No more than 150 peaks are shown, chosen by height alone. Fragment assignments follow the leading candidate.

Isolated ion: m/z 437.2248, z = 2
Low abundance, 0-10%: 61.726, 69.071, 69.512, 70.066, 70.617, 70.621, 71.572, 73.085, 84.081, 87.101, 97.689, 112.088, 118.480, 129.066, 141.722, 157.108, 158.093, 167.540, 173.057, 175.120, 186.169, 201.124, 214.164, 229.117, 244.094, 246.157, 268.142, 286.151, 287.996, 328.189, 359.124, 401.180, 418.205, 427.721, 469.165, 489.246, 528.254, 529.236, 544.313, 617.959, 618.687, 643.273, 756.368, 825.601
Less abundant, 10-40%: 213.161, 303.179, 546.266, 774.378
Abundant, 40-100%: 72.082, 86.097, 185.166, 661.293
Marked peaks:
| m/z | ion |
|---|---|
| 72.082 | imm(V) |
| 73.085 | imm(V) iso1 |
| 86.097 | imm(L/I) |
| 87.101 | imm(L/I) iso1 |
| 112.088 | imm(R-NH3) |
| 129.066 | internal-GA |
| 157.108 | y1-H2O |
| 158.093 | y1-NH3 |
| 173.057 | internal-DG |
| 175.120 | y1 |
| 185.166 | a2 |
| 186.169 | a2 iso1 |
| 201.124 | internal-ID-CO |
| 213.161 | b2 |
| 214.164 | b2 iso1 |
| 229.117 | internal-ID |
| 244.094 | internal-DGA |
| 246.157 | y2 |
| 286.151 | y3-NH3 |
| 303.179 | y3 |
| 328.189 | b3 |
| 359.124 | internal-DGAD |
| 401.180 | y4-NH3 |
| 418.205 | y4 |
| 489.246 | y5 |
| 528.254 | y6-H2O |
| 529.236 | y6-NH3 |
| 546.266 | y6 |
| 661.293 | y7 |
| 756.368 | y8-H2O |
| 774.378 | y8 |
Top hit: VIDGADGAR 99%
Molecular formula: C35H60N12O14
Calculated monoisotopic mass: 872.4352 Da
Precursor mass error: -0.2 ppm
Bonds covered: 8 of 8
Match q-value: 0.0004
Residues the ladder does not order: none

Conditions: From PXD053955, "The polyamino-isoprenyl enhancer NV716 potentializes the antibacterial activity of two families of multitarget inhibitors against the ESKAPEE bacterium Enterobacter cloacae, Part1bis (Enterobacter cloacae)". The sample was taken from Enterobacter cloacae. Experimental condition: strain: ATCC 23355; material: cell lysate; extract: streptavidin enrichment of click-labelled proteins. The protein sample was treated with trypsin for digestion. These spectra were measured on Q Exactive Plus. Note that fragments of known charge are reported as if singly charged.